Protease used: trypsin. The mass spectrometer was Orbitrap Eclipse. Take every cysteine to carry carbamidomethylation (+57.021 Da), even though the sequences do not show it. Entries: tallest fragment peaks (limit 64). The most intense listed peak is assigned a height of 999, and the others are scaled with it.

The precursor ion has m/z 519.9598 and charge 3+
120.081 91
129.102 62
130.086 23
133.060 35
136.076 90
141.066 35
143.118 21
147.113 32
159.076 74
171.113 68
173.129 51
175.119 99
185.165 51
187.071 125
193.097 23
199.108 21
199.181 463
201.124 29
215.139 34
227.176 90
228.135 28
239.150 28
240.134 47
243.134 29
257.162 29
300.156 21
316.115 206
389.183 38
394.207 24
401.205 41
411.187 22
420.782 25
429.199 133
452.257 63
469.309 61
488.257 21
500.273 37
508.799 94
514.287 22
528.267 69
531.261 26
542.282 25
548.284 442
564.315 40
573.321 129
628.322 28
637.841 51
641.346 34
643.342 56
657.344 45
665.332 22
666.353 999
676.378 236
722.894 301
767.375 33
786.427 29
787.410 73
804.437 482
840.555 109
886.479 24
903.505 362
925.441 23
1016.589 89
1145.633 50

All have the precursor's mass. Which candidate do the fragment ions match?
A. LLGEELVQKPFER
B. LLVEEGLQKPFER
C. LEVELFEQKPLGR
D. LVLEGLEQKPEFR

A
The counts of b and y ions that match are 15 for A, 8 for B, 3 for C and 5 for D.

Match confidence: 99%
Explained peaks: 666.353 y11++; 804.437 y6; 199.181 a2; 548.284 y4; 903.505 y7; 722.894 y12++; 676.378 y5; 316.115 internal GEE; 429.199 internal LGEE; 573.321 y9++; 187.071 internal GE; 175.119 y1; 508.799 y8++; 120.081 immonium F; 227.176 b2; 1016.589 y8; 159.076 internal GE-CO; 787.410 y6-NH3; 171.113 internal LG; 452.257 y7++; 637.841 y10++; 1145.633 y9; 657.344 y11-H2O++; 564.315 y9-H2O++; 215.139 internal EL-CO; 257.162 internal QK; 786.427 y6-H2O; 243.134 internal EL; 228.135 internal VQ; 531.261 y4-NH3; 542.282 b5; 886.479 y7-NH3; 394.207 y6-NH3++; 514.287 precursor-NH3+++; 143.118 internal LG-CO; 300.156 internal LGE